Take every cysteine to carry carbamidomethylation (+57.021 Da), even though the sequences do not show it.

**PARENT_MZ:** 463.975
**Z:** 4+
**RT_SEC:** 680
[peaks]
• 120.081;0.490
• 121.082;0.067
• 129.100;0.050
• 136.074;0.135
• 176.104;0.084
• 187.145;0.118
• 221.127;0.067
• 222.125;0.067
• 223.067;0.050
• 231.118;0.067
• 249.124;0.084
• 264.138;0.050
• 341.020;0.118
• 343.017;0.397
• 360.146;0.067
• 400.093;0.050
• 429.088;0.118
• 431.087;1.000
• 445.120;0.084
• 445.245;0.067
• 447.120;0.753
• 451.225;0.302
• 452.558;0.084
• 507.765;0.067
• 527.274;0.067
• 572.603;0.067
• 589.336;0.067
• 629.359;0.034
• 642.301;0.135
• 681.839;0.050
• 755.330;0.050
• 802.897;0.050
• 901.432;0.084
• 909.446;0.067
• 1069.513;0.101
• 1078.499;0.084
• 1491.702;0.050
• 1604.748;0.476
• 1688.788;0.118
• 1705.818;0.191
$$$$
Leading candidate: FTNEGRPYFVDHNTR, very likely
Modified residues: none | Elemental formula: C82H117N25O25 | Theoretical neutral mass: 1851.8652 Da | Share of listed intensity explained: 31% | Backbone bonds with an ion: 4 of 14 | Measured neutral mass: 1851.871 Da | Residues whose order the peaks leave open: N3-V10, H12-R15
Ion assignments: 527.274 -> y(4), 264.138 -> y(4)^2+, 642.301 -> y(5), 1604.748 -> y(13), 802.897 -> y(13)^2+, 1705.818 -> y(14), 249.124 -> b(2), 1688.788 -> y(14)-17, 231.118 -> b(2)-18, 221.127 -> a(2), 120.081 -> Imm-F, 136.074 -> Imm-Y

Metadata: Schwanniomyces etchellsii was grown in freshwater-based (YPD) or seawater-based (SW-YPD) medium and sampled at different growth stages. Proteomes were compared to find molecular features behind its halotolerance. Sample details: organism: Schwanniomyces etchellsii; strain: CECT 11406; material: yeast cells. Digestion of the proteins employed trypsin. What were the spectra measured on? TripleTOF 6600+.